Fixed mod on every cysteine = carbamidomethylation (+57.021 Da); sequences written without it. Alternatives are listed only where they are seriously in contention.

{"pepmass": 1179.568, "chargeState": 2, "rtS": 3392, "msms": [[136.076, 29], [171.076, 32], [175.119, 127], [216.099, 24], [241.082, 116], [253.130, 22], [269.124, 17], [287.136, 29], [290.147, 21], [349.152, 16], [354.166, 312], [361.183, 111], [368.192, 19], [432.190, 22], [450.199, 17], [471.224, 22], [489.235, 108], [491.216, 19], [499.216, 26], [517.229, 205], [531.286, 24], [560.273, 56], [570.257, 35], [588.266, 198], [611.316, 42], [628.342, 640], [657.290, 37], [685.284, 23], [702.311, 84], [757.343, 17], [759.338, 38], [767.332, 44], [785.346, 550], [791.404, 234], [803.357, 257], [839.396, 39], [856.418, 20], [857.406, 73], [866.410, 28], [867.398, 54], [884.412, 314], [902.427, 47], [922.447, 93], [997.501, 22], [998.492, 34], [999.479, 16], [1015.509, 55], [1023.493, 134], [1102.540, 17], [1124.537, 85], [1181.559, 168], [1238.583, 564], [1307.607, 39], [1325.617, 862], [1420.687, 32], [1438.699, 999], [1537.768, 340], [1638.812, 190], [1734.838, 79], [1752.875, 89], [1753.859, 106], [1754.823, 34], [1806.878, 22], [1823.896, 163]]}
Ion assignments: 175.12 y1 +R; 290.15 y2 +D; 361.18 y3 +A; 531.29 y5 +GI; 628.34 y6 +P; 791.40 y7 +Y; 922.45 y8 +M; 1023.49 y9 +T; 1124.54 y10 +T; 1181.56 y11 +G; 1238.58 y12 +G; 1325.62 y13 +S; 1438.70 y14 +L; 1537.77 y15 +V; 884.41 y17^2+ +N[Deamidated]N[Deamidated]; 999.48 b19^2+; 611.32 y6-NH3; 1307.61 y13-H2O; 1420.69 y14-H2O; 803.36 b7-H2O; 902.43 b8-H2O; 1015.51 b9-H2O; 1102.54 b10-H2O; 216.10 int GGT; 136.08 immonium Y
Possible identities:
1. KDLYAN[Deamidated]N[Deamidated]VLSGGTTMYPGIADR (85%)
PTMs: deamidation on N6 and deamidation on N7 | Elemental formula: C102H160N26O36S | Calculated mass: 2357.1209 Da | Cleavages seen: 15 of 21 | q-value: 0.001

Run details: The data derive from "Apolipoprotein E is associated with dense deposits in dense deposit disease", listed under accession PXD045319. Sample origin: Homo sapiens. The sample: material: laser-microdissected glomeruli (FFPE kidney biopsy). Proteins were proteolysed with trypsin.